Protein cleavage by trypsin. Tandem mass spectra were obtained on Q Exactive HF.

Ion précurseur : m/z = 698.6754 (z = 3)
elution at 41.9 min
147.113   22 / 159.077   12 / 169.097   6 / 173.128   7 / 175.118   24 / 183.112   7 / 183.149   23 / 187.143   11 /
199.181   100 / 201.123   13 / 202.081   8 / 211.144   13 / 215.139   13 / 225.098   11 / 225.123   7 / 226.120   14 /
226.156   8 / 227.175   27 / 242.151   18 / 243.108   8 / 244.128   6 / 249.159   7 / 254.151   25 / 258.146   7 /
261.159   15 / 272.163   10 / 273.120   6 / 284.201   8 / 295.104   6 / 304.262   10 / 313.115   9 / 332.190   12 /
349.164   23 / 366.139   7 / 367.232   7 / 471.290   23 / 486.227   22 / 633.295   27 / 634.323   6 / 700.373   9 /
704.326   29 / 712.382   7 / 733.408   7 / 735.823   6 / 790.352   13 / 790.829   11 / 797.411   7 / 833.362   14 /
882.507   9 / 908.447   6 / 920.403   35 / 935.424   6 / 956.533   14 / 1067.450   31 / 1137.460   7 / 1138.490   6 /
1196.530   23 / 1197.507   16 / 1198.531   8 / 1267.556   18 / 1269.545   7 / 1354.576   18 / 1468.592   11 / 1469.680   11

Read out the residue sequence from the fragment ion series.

Precursor at m/z 698.6754 and 3+, hence neutral mass 2093.004 Da.

y ladder from the C-terminus, baseline water + proton = 19.018:
y1 175.118: +156.100 = R
y? 349.164: +174.046 = tentatively S + S
y? 486.227: +137.063 = H
y? 633.295: +147.068 = F
y? 704.326: +71.031 = A
y? 833.362: +129.036 = E
y? 920.403: +87.041 = S
y? 1196.530: +276.127 = a gap that fits E + F (order open)
y? 1267.556: +71.026 = A
y? 1354.576: +87.020 = S
Mass difference, last y ion to MH+: 739.44 = an unread stretch

The b ladder begins at 1.007 (a proton) and is read from the N-terminus:
b2 227.175: +226.168 = tentatively L/I + L/I
b3 284.201: +57.026 = G

Given the precursor mass, the b ion at 284.201 and the y ion at 1354.576 break bonds that are 456.24 apart: an unread stretch

From these steps alone: [226.168]G[456.24]SA[276.127]SEAFH[174.046]R.

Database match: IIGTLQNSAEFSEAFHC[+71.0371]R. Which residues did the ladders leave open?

II weighs 226.168, for the gap of 226.168.
TLQN weighs 456.233, for the gap of 456.24.
EF weighs 276.111, for the gap of 276.127.
C[+71.0371] weighs 174.046, for the gap of 174.046.
Its calculated mass is 2093.000 Da, and the precursor gives 2093.004.

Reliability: 0.90
Fragment annotation: int. GT = 159.077; y1 = 175.118; int. TL-CO = 187.143; a2 = 199.181; int. NS = 202.081; int. TL = 215.139; b2 = 227.175; int. LQ = 242.151; int. QN = 243.108; int. NSA = 273.120; b3 = 284.201; y2 = 349.164; b4-H2O = 367.232; y3 = 486.227; y4 = 633.295; y5 = 704.326; y6 = 833.362; y7 = 920.403; y9 = 1196.530; y10 = 1267.556; y11 = 1354.576